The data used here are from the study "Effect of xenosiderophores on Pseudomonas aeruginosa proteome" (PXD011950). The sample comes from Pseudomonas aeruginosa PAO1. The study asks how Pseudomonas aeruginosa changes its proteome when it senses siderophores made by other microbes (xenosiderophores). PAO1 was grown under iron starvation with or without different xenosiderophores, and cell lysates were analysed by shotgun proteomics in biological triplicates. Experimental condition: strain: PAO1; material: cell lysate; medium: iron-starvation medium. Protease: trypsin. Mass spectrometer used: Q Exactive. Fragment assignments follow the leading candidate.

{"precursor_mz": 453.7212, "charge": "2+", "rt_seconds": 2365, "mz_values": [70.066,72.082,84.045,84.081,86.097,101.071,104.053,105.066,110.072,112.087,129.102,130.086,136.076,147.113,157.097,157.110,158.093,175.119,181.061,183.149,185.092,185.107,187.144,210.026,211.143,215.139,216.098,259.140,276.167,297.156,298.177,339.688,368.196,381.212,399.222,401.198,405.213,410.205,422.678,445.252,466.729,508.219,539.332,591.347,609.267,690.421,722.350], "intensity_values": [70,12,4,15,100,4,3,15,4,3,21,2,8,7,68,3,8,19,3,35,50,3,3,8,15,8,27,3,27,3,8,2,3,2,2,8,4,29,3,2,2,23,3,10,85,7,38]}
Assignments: 86.097 immonium L/I, 609.267 y5, 70.066 immonium P, 157.097 a2, 185.092 b2, 722.350 y6, 183.149 PI-CO internal, 410.205 y7^2, 276.167 y2, 508.219 y4, 175.119 y1, 211.143 PI internal, 298.177 b3, 401.198 y7-H2O^2, 158.093 y1-NH3, 215.139 IT internal, 84.045 immonium E-H2O, 405.213 y3, 157.110 y1-H2O, 187.144 IT-CO internal, 112.087 immonium R-NH3, 259.140 y2-NH3, 381.212 b4-H2O, 399.222 b4
Proposed peptides:
1. SPITCETR (prob. 0.99)
Modifications: none
Formula: C36H63N11O14S
Theoretical neutral mass: 905.4277 Da
Matched intensity: 79%
Bonds covered: 7 of 7
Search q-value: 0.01
Measured neutral mass: 905.428 Da